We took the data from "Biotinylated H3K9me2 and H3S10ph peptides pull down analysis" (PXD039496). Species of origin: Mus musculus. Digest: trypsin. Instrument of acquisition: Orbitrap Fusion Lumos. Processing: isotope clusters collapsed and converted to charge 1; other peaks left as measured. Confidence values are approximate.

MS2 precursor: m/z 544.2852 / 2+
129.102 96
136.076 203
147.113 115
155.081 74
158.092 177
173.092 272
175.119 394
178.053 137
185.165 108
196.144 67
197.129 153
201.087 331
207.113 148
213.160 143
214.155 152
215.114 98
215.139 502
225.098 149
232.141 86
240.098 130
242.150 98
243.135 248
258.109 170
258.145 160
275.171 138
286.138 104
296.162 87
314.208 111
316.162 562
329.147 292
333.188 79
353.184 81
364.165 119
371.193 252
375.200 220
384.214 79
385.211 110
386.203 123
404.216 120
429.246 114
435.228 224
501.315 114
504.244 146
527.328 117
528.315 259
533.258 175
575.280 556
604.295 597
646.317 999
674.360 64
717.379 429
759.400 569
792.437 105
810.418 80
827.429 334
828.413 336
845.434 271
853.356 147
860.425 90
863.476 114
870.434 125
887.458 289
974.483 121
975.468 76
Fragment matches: 147.113: y1 +K, 275.171: y2 +Q, 404.216: y3 +E, 533.258: y4 +E, 604.295: y5 +A, 717.379: y6 +I, 845.434: y7 +Q, 974.483: y8 +E, 243.135: b2 +LE, 371.193: b3 +Q, 129.102: y1-H2O, 258.145: y2-NH3, 386.203: y3-H2O, 827.429: y7-H2O, 828.413: y7-NH3, 353.184: b3-H2O, 215.139: a2
Call: LEQIAEEQK
Probability: 99%
Lower-ranked matches: none
Elemental formula: C46H78N12O18
Mass error: +0.1 ppm
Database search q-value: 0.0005
From protein: RNA-binding protein Raly (Raly, Q64012)
Position in protein: 208-216
Organism: Mus musculus
Precursor neutral mass: 1086.556 Da
Residues whose order the peaks leave open: none